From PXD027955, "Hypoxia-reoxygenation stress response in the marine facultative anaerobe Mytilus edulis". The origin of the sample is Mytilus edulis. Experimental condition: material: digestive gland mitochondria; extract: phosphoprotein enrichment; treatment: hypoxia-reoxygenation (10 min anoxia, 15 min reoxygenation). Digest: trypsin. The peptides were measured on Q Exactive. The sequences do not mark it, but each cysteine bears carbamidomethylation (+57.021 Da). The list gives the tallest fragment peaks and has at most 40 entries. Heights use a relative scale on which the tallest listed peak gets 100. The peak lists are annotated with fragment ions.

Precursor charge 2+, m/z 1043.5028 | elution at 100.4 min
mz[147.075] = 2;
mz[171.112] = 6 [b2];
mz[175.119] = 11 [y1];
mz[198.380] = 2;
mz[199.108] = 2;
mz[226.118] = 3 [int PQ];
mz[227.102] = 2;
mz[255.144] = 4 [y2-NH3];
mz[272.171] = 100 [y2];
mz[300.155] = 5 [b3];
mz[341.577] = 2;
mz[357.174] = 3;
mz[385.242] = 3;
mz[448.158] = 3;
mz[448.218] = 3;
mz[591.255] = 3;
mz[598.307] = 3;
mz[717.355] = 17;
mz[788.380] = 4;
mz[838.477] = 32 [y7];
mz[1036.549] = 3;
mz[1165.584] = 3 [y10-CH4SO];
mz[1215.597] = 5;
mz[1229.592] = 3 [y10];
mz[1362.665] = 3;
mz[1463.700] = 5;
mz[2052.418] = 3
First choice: GLELGQMQEM(+15.99)DPQIIDPR
Confidence: highly likely, 85%
Could also be: GLELGQM(+15.99)QEMDPQIIDPR, less likely, 5%
Positional isomers that this scan does not fully resolve.
Modified residues: oxidation on M10
Formula: C87H144N24O31S2
Matched intensity: 71%
Cleavages seen: 6 of 17
Order taken from the database: G1-L2, L4-Q8, E9-D11, P12-D16